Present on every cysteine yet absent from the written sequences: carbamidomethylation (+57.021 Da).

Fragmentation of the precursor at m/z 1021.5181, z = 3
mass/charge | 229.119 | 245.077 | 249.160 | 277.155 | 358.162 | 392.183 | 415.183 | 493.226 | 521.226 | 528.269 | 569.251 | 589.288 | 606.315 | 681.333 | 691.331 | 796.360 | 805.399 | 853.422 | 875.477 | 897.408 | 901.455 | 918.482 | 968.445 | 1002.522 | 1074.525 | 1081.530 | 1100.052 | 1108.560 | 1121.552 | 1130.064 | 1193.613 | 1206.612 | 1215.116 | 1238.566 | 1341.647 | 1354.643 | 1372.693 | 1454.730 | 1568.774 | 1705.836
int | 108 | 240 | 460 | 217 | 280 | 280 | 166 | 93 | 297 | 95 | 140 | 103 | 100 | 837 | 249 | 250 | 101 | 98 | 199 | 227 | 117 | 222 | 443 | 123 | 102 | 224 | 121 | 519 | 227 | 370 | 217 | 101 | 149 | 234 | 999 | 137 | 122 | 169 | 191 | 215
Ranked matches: {"YLDEIGIPDLGK(carb)HNLPYIATDSTFGNR": "65%"}
Neutral mass: 3061.532 Da
Assignments:
229.119: internal-LD
245.077: internal-DE
249.160: a2
277.155: b2
358.162: internal-LDE
392.183: b3
415.183: internal-DEIG
521.226: b4
681.333: y6
691.331: b6
796.360: y7
853.422: y15^2
897.408: y8
968.445: y9
1081.530: y10
1121.552: y20-NH3^2
1130.064: y20^2
1206.612: y22-NH3^2
1215.116: y22^2
1341.647: y12
1454.730: y13
1568.774: y14
1705.836: y15

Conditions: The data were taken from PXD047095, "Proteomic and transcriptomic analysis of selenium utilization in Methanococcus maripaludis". Taxon: Methanococcus maripaludis. The sample: strain: JJ (DSM 2067); genome: CP026606; material: cells; medium: McSe medium. Digestion: trypsin. Acquisition: HCD on Q Exactive.